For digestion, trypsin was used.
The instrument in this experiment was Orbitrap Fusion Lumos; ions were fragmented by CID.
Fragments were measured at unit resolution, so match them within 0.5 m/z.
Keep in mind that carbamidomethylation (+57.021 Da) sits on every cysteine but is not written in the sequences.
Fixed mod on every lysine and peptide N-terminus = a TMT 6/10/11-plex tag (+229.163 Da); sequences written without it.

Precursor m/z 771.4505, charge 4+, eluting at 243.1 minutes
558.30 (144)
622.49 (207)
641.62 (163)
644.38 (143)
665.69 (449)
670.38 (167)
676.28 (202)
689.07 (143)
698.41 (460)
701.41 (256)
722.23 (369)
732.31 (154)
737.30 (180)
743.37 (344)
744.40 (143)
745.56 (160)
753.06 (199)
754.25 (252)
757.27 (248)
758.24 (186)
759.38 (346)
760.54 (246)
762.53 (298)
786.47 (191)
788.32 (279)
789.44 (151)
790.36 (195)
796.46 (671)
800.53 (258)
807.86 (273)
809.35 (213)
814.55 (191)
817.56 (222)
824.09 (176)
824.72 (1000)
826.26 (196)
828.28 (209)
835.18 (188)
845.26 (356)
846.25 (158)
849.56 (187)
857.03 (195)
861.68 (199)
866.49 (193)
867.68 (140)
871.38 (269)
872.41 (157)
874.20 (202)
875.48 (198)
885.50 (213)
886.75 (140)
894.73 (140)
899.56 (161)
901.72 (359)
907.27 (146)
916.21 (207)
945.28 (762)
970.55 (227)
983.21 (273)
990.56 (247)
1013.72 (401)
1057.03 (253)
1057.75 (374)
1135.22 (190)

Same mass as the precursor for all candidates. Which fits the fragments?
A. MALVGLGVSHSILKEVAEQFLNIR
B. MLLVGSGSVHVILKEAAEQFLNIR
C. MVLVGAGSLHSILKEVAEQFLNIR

Option: A; peptide: MALVGLGVSHSILKEVAEQFLNIR. Totals of matched b and y ions: 26 for A, 11 for B and 21 for C.

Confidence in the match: high
Assigned peaks:
y6: 790.36
y8: 990.56
y12^2: 845.26
y13^2: 901.72
y14^2: 945.28
y15^2: 1013.72
y16^2: 1057.03
y18^2: 1135.22
b5: 701.41
b6: 814.55
b8: 970.55
b15^3: 665.69
b17^3: 722.23
b6-18: 796.46
b4 or y5-18: 644.38